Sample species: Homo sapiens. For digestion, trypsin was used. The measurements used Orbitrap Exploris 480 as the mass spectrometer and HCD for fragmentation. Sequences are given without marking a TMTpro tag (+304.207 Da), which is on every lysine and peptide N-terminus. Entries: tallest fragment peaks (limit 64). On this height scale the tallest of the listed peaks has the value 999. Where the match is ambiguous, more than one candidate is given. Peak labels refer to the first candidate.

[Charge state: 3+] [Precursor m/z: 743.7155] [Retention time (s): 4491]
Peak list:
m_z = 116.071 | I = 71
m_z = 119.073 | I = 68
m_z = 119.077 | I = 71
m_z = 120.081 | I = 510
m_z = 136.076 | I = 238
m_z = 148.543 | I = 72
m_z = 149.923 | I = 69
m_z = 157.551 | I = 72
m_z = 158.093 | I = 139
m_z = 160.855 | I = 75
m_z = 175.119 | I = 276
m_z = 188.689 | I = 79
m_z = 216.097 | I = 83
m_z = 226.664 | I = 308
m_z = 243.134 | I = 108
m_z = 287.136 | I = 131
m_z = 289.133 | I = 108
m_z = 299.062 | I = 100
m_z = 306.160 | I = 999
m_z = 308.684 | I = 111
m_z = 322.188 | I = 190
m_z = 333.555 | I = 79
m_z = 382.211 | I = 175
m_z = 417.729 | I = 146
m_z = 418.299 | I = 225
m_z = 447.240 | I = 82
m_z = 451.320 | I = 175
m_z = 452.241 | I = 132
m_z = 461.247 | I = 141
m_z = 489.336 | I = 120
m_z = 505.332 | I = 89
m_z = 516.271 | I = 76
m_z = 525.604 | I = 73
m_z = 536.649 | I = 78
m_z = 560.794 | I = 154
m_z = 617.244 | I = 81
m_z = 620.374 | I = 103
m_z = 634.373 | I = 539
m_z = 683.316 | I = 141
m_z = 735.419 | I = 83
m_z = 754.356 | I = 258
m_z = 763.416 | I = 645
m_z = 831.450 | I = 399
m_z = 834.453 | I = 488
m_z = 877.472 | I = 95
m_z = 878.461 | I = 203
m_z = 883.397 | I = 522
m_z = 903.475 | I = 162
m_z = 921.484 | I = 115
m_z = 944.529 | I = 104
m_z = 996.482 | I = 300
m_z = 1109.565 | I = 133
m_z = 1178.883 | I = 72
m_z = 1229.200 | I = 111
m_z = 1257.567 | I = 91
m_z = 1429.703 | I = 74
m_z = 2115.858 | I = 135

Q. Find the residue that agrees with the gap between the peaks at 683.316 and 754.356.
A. A gap of 71.040 fits alanine (A), residue mass 71.037.

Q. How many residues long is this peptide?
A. A total of 17 residues.

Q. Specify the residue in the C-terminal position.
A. Arginine, R.

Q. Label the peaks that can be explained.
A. y1 at 175.119; y2 at 306.160; y5 at 683.316; y6 at 754.356; y7 at 883.397; y8 at 996.482; y9 at 1109.565; b1 at 418.299; b2 at 505.332; b3 at 634.373; b4 at 763.416; b5 at 834.453; b6 at 921.484; y1-17 at 158.093; y2-17 at 289.133; b6-18 at 903.475; a4 at 735.419; internal-SQ at 216.097; internal-IE at 243.134; internal-ASQ at 287.136; imm Y at 136.076

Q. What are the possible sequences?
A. LSEEASQALIEAYVDMR
Probability correct: 99%

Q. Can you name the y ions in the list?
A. y1, y2, y5, y6, y7, y8 and y9.